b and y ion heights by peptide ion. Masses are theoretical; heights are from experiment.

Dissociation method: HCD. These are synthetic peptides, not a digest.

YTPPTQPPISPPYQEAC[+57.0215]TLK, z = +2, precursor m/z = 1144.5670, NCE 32
1012.51 1.000 "y18++"
800.91 0.300 "y14++"
1600.80 0.290 "y14+"
1206.58 0.250 "y10+"
688.33 0.190 "b6+"
1293.61 0.080 "y11+"
521.28 0.060 "y4+"
1503.75 0.060 "y13+"
592.31 0.040 "y5+"
361.24 0.030 "y3+"
721.35 0.030 "y6+"
752.38 0.030 "y13++"
1109.53 0.030 "y9+"
147.11 0.020 "y1+"
260.20 0.020 "y2+"
603.79 0.020 "y10++"
963.99 0.020 "y17++"
1082.55 0.020 "b10+"
785.38 0.010 "b7+"
849.41 0.010 "y7+"
995.52 0.010 "b9+"
1406.70 0.010 "y12+"

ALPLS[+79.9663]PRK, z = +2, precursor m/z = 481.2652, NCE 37
400.27 1.000 "y3+"
389.20 0.520 "y6++"
777.40 0.360 "y6+"
185.13 0.340 "b2+"
567.27 0.220 "y4+"
147.11 0.070 "y1+"
282.18 0.020 "b3+"
303.21 0.010 "y2+"
445.75 0.010 "y7++"

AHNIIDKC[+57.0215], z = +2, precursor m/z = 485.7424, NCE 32
209.10 1.000 "b2+"
179.05 0.510 "y1+"
323.15 0.380 "b3+"
762.38 0.330 "y6+"
422.17 0.300 "y3+"
307.14 0.240 "y2+"
450.22 0.240 "y7++"
535.25 0.240 "y4+"
436.23 0.230 "b4+"
648.34 0.110 "y5+"
664.34 0.100 "b6+"
549.31 0.050 "b5+"

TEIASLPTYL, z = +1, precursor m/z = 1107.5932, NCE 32
493.27 1.000 "y4+"
295.17 0.400 "y2+"
231.10 0.280 "b2+"
344.18 0.230 "b3+"
502.25 0.150 "b5+"
415.22 0.120 "b4+"
606.35 0.100 "y5+"
615.33 0.050 "b6+"

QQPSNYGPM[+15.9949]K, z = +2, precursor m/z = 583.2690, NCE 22
455.21 1.000 "y8++"
909.41 0.545 "y8+"
257.12 0.400 "b2+"
448.22 0.146 "y4+"
611.29 0.073 "y5+"
147.11 0.036 "y1+"
391.20 0.036 "y3+"
725.33 0.036 "y6+"
812.36 0.018 "y7+"

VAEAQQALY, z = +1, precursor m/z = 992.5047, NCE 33
300.16 1.000 "b3+"
371.19 0.912 "b4+"
698.35 0.842 "b7+"
171.11 0.772 "b2+"
499.25 0.737 "b5+"
627.31 0.614 "b6+"
494.26 0.175 "y4+"
295.17 0.123 "y2+"

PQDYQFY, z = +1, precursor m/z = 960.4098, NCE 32
341.15 1.000 "b3+"
226.12 0.400 "b2+"
504.21 0.400 "b4+"
632.27 0.210 "b5+"
779.34 0.070 "b6+"
182.08 0.060 "y1+"
329.15 0.030 "y2+"

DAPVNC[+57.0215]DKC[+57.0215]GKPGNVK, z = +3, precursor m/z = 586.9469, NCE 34
688.82 1.000 "y12++"
786.88 0.725 "y14++"
514.30 0.637 "y5+"
738.36 0.525 "y13++"
631.80 0.200 "y11++"
187.07 0.175 "b2+"
859.45 0.150 "y8+"
699.41 0.138 "y7+"
494.27 0.113 "y9++"
147.11 0.088 "y1+"
284.12 0.062 "b3+"
987.54 0.062 "y9+"
430.23 0.050 "y8++"
1102.57 0.050 "y10+"
246.18 0.038 "y2+"
417.25 0.038 "y4+"
551.79 0.038 "y10++"
360.22 0.025 "y3+"
642.39 0.025 "y6+"
671.80 0.025 "b12++"
1262.60 0.025 "y11+"
1376.64 0.025 "y12+"
257.65 0.013 "y5++"

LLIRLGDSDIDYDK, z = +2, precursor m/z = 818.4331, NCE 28
1211.66 1.000 "b11+"
425.20 0.800 "y3+"
983.55 0.790 "b9+"
781.49 0.760 "b7+"
262.14 0.550 "y2+"
147.11 0.490 "y1+"
653.31 0.490 "y5+"
855.37 0.480 "y7+"
1489.75 0.310 "b13+"
540.23 0.290 "y4+"
1374.73 0.260 "b12+"
1096.64 0.210 "b10+"
606.34 0.120 "b11++"
227.18 0.110 "b2+"
705.35 0.100 "y12++"
1027.42 0.090 "y9+"
496.36 0.080 "b4+"
1140.51 0.080 "y10+"
492.28 0.060 "b9++"
609.44 0.060 "b5+"
666.47 0.030 "b6+"
868.53 0.030 "b8+"
745.38 0.020 "b13++"
761.89 0.020 "y13++"
768.34 0.020 "y6+"